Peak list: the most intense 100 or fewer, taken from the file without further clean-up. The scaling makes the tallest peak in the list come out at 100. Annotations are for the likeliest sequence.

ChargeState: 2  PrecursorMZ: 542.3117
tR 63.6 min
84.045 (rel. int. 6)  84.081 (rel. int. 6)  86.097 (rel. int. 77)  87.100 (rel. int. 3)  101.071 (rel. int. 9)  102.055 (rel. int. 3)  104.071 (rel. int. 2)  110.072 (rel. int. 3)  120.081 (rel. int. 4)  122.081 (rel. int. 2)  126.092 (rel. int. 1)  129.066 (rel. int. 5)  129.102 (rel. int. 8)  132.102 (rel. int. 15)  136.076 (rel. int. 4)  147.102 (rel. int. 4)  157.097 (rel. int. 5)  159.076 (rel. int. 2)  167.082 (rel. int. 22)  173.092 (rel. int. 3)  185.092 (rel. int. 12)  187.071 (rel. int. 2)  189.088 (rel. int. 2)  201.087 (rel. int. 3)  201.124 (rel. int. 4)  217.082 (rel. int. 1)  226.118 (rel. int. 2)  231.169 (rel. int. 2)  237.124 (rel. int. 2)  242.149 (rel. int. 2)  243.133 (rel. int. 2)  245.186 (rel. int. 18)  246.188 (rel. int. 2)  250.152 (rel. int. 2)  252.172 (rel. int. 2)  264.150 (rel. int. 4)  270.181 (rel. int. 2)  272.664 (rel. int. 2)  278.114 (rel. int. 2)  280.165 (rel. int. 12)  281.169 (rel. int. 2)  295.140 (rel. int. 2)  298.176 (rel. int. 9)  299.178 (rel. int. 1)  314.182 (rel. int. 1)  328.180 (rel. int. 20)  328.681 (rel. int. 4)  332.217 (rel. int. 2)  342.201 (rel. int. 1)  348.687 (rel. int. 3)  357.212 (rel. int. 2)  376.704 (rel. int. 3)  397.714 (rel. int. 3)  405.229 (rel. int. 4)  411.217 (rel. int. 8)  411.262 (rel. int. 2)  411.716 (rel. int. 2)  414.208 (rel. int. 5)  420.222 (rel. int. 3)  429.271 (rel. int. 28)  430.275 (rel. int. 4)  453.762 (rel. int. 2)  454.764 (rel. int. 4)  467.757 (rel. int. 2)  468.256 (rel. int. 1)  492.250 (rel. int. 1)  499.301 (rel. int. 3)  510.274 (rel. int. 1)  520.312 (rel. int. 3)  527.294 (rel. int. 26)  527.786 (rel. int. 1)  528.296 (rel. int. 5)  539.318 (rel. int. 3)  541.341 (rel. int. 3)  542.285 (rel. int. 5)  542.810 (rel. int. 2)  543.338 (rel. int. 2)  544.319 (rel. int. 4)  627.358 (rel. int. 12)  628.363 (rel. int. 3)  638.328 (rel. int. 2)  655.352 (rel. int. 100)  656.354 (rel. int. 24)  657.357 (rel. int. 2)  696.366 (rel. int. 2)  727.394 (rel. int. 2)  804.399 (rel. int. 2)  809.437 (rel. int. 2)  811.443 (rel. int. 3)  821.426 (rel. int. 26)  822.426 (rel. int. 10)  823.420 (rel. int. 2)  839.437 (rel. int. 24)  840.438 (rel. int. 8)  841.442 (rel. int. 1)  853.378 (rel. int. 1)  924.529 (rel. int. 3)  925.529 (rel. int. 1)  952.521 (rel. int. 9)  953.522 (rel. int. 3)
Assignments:
84.045,E-H2O immonium
86.097,L/I immonium
87.100,L/I immonium M+1
101.071,Q immonium
102.055,E immonium
129.066,internal AG
132.102,y1+
157.097,internal PS-CO
167.082,internal PS-H2O
173.092,internal EA-CO
185.092,internal PS
201.087,internal EA
201.124,internal SL
226.118,internal QP
242.149,internal IQ
245.186,y2+
246.188,y2+ M+1
264.150,b5++
280.165,internal PSL-H2O
281.169,internal PSL-H2O M+1
298.176,internal PSL
299.178,internal PSL M+1
328.180,b6++
328.681,b6++ M+1
332.217,y3+
376.704,b7++
411.217,b8-H2O++
411.262,y4-H2O+
411.716,b8-H2O++ M+1
414.208,b4+
420.222,b8++
429.271,y4+
430.275,y4+ M+1
467.757,b9-H2O++
468.256,b9-H2O++ M+1
499.301,a5+
527.294,b5+
528.296,b5+ M+1
539.318,y5-H2O+
627.358,a6+
628.363,a6+ M+1
638.328,b6-NH3+
655.352,b6+
656.354,b6+ M+1
657.357,b6+ M+2
811.443,a8+
821.426,b8-H2O+
822.426,b8-H2O+ M+1
839.437,b8+
840.438,b8+ M+1
841.442,b8+ M+2
924.529,a9+
925.529,a9+ M+1
952.521,b9+
953.522,b9+ M+1
Peptide call: REAGIQPSLL
Chance of being right: 99%
Also possible: none
Modifications: none | Molecular formula: C47H82N14O15 | Theoretical neutral mass: 1082.6084 Da | Matched intensity: 83% | Backbone bonds with an ion: 6 of 9 | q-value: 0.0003 | From protein: Melanotransferrin (MELTF, P08582) | Protein's organism: Homo sapiens | Neutral mass: 1082.609 Da | Residues whose order the peaks leave open: R1-G4

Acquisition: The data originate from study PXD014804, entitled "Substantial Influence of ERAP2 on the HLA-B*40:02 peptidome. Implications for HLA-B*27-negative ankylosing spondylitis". Taxon: Homo sapiens. Digestion: none; peptides measured without protease treatment. Measured on Q Exactive (HCD).